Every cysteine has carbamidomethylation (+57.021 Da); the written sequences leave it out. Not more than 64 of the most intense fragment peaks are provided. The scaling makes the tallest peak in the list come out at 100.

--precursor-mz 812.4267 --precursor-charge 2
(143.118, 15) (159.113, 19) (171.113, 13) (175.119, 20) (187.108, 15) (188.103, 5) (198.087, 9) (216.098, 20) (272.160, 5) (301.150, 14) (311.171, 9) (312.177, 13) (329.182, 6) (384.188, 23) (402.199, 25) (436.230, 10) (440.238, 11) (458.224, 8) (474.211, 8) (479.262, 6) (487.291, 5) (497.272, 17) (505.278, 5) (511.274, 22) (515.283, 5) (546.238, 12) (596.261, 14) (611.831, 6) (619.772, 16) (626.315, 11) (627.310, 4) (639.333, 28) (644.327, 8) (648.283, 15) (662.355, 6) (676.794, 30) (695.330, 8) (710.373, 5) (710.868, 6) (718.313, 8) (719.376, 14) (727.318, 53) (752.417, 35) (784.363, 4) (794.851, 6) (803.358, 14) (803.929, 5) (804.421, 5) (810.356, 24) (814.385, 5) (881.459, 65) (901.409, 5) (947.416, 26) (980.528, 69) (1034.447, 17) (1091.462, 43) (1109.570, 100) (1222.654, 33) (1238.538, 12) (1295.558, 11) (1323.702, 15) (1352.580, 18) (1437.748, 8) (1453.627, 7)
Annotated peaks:
| m/z | ion |
|---|---|
| 175.119 | y1 +R |
| 312.177 | y2 +H |
| 440.238 | y3 +Q |
| 511.274 | y4 +A |
| 639.333 | y5 +Q |
| 752.417 | y6 +L |
| 881.459 | y7 +E |
| 980.528 | y8 +V |
| 1109.570 | y9 +E |
| 1222.654 | y10 +L |
| 611.831 | y10^2+ |
| 1323.702 | y11 +T |
| 662.355 | y11^2+ |
| 1437.748 | y12 +N |
| 719.376 | y12^2+ |
| 187.108 | b2 +SV |
| 301.150 | b3 +N |
| 402.199 | b4 +T |
| 515.283 | b5 +L |
| 644.327 | b6 +E |
| 710.373 | y12-18^2+ |
| 710.868 | y12-17^2+ |
| 384.188 | b4-18 |
| 497.272 | b5-18 |
| 626.315 | b6-18 |
| 159.113 | a2 |
| 487.291 | a5 |
| 188.103 | NT-28 internal |
| 198.087 | NT-18 internal |
| 216.098 | NT internal |
| 311.171 | NTL-18 internal |
| 329.182 | NTL internal |
| 458.224 | NTLE internal |
First choice: SVNTLEVELQAQHR - 99%
Molecular formula: C68H114N22O24
Precursor mass error: +0.7 ppm
Share of listed intensity explained: 61%
Bonds covered: 12 of 13
Taxon: Homo sapiens

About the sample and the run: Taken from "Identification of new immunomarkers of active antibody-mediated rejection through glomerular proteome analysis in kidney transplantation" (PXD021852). The sample is from Homo sapiens. Sample details: material: laser-microdissected glomeruli from FFPE kidney allograft biopsy. Digestion protease: trypsin. The instrument was Orbitrap Fusion Lumos.